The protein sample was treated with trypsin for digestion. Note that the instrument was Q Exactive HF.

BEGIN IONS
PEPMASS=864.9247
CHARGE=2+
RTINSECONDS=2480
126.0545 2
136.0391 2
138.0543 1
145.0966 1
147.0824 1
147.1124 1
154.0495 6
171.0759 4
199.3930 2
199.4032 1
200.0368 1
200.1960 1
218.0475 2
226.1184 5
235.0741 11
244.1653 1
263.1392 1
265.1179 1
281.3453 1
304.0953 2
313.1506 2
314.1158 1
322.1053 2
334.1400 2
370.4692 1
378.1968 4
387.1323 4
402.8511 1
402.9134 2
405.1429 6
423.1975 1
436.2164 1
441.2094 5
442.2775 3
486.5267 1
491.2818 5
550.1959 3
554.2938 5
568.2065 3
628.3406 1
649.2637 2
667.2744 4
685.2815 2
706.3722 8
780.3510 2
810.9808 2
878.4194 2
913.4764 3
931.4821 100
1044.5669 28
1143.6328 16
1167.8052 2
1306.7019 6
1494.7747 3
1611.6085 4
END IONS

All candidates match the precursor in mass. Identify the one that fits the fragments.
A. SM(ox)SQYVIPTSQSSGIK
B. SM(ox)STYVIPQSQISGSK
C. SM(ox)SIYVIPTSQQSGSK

The answer is B, SM(ox)STYVIPQSQISGSK.

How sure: 0.99
Ions assigned:
y1	147.1124
y4	378.1968
y5	491.2818
y7	706.3722
y9	931.4821
y10	1044.5669
y11	1143.6328
y12	1306.7019
y14	1494.7747
b2	235.0741
b3	322.1053
b6	685.2815
y9-H2O	913.4764
b2-CH4SO	171.0759
b3-H2O	304.0953
b4-H2O	405.1429
b5-H2O	568.2065
b6-H2O	667.2744
b7-H2O	780.3510
int(PQ)	226.1184
int(YV)	263.1392
int(TY)	265.1179
int(PQS)	313.1506
int(PQSQ)	441.2094
int(PQSQI)	554.2938